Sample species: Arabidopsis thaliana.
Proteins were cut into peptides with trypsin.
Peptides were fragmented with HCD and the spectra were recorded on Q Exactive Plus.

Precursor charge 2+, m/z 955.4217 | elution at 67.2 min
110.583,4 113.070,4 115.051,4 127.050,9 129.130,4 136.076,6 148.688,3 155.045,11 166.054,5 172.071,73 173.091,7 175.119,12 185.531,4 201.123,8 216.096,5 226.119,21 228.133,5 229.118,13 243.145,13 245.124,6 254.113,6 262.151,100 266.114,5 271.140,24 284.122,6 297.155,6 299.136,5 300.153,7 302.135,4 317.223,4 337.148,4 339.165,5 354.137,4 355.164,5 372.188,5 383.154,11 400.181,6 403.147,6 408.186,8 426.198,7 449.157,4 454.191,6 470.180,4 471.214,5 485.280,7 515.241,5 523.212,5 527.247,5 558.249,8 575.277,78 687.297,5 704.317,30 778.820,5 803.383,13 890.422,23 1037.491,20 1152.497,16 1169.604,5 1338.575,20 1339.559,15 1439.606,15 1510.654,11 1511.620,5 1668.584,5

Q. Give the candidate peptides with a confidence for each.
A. GNVEATGEDFSVEPTDSR
Assignment confidence: 99%
Could also be: none close

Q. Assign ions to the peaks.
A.
- 175.119: y1 +R
- 262.151: y2 +S
- 575.277: y5 +PTD
- 704.317: y6 +E
- 803.383: y7 +V
- 890.422: y8 +S
- 1037.491: y9 +F
- 1152.497: y10 +D
- 1338.575: y12 +GE
- 1439.606: y13 +T
- 1510.654: y14 +A
- 172.071: b2 +GN
- 271.140: b3 +V
- 400.181: b4 +E
- 471.214: b5 +A
- 245.124: y2-NH3
- 558.249: y5-NH3
- 687.297: y6-NH3
- 155.045: b2-NH3
- 254.113: b3-NH3
- 383.154: b4-NH3
- 454.191: b5-NH3
- 243.145: a3
- 372.188: a4
- 173.091: internal-AT
- 201.123: internal-VE-CO
- 229.118: internal-VE
- 284.122: internal-EAT-H2O
- 300.153: internal-VEA
- 302.135: internal-EAT
- 403.147: internal-TGED

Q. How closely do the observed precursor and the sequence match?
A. A theoretical m/z of 955.4241 puts the error at -2.6 ppm.

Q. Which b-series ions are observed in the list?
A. b2, b3, b4 and b5.

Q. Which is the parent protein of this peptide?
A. Large ribosomal subunit protein uL18z (RPL5A, Q8LBI1), residues 121 to 138 (other genes whose proteins hold it: 5).